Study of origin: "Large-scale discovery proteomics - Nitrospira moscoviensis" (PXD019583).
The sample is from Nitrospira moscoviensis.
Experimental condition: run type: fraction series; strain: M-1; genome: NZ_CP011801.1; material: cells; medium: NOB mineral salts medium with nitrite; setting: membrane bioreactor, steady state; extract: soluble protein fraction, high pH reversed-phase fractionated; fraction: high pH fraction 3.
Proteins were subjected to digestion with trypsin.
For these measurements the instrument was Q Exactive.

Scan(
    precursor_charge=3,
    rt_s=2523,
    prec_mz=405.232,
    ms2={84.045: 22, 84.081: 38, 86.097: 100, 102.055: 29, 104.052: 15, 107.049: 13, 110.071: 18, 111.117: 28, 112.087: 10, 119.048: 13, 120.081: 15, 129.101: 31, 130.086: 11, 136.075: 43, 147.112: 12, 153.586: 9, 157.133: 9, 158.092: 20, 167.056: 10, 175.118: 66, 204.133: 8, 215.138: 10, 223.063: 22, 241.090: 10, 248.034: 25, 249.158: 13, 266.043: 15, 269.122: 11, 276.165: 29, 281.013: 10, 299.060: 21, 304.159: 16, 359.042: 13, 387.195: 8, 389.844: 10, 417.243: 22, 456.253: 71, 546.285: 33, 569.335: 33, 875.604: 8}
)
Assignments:
| m/z | ion |
|---|---|
| 86.097 | imm. L/I |
| 456.253 | b4 |
| 175.118 | y1 |
| 546.285 | y4 |
| 569.335 | b5 |
| 102.055 | imm. E |
| 276.165 | b5-H2O^2 |
| 84.045 | imm. E-H2O |
| 417.243 | y3 |
| 158.092 | y1-NH3 |
| 304.159 | y2 |
| 112.087 | imm. R-NH3 |
Possible sequences:
* IRADIVELER	0.99
Modifications: none | Theoretical neutral mass: 1212.6826 Da | Matched intensity: 50% | Backbone bonds with an ion: 6 of 9 | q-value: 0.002 | Neutral mass: 1212.674 Da | Residues the ladder does not order: I1-D4